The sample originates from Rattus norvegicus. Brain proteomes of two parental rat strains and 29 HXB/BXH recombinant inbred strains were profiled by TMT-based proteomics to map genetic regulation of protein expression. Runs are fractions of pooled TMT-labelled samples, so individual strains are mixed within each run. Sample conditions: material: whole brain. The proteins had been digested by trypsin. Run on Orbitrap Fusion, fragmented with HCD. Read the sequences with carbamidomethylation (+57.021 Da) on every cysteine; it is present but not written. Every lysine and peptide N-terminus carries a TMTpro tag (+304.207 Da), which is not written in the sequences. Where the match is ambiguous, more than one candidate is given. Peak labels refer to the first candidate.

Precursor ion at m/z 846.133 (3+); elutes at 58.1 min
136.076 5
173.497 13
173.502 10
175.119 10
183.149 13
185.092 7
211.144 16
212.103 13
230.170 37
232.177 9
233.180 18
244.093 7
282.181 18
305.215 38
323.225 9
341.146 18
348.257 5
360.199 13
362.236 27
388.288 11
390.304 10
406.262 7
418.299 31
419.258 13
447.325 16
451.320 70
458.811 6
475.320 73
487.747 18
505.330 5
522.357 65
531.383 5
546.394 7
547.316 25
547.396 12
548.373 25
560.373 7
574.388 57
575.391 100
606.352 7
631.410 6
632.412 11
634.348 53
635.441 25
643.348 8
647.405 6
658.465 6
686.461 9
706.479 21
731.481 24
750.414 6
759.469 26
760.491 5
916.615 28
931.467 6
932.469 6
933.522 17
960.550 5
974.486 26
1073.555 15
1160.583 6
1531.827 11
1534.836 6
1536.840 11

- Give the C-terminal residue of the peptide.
  Lysine (K)

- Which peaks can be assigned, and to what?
  int(PLA)	282.181
intact tag	305.215
int(PNE)	341.146
b1	419.258
y1	451.320
y6++	458.811
y2-NH3	505.330
y2	522.357
b3	547.316
a4	606.352
b4	634.348
y3	635.441
y4	706.479
y6	916.615
b7	974.486
b8	1073.555
b9	1160.583

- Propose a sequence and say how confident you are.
  1) NGASPNEVSSNGTTPLAIAK (0.99)

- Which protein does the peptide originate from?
  Ankyrin 1 (Ank1, A0A8I5ZJ94), residues 789 to 808.

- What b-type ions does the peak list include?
  b1, b3, b4, b7, b8 and b9.

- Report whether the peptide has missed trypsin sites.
  None.

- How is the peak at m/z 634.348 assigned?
  It is b4 at m/z 634.348: the first 4 residues (NGAS), charge 1+.